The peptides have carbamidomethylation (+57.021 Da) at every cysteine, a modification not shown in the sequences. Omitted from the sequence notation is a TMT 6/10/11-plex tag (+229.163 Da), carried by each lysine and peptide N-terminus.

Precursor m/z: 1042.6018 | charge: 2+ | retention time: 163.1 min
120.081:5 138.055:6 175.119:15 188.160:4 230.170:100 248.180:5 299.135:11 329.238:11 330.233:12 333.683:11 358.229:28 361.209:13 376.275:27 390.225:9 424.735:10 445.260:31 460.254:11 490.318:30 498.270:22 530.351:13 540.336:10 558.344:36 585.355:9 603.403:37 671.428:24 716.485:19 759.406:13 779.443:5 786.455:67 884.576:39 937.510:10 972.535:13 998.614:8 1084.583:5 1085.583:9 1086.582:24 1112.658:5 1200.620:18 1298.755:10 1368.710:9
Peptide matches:
1. QSLIDWNNPAIINK - high, 99%
Explained intensity: 74% | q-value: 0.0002 | Precursor neutral mass: 2083.189 Da | Order taken from the database: P9-A10
Fragment assignments: cleaved tag at 230.170, b(5)+ at 786.455, y(6)+ at 884.576, y(3)+ at 603.403, b(3)+ at 558.344, b(2)+ at 445.260, y(2)+ at 490.318, b(1)+ at 358.229, y(1)+ at 376.275, b(4)+ at 671.428, b(7)+ at 1086.582, y(4)+ at 716.485, b(8)+ at 1200.620, b(6)+ at 972.535, a(3)+ at 530.351, a(1)+ at 330.233, b(3)-H2O+ at 540.336, b(10)+ at 1368.710, y(7)+ at 998.614, y(8)+ at 1112.658

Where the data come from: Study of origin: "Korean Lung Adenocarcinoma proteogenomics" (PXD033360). The biological material was derived from Homo sapiens. Sample details: material: lung tissue; clinical group: never-smoker lung adenocarcinoma without EGFR or ALK alteration; extract: tryptic peptides, high-pH reversed-phase fraction, global proteome; fraction: 16. Proteins were subjected to digestion with trypsin. Setup: Q Exactive, HCD.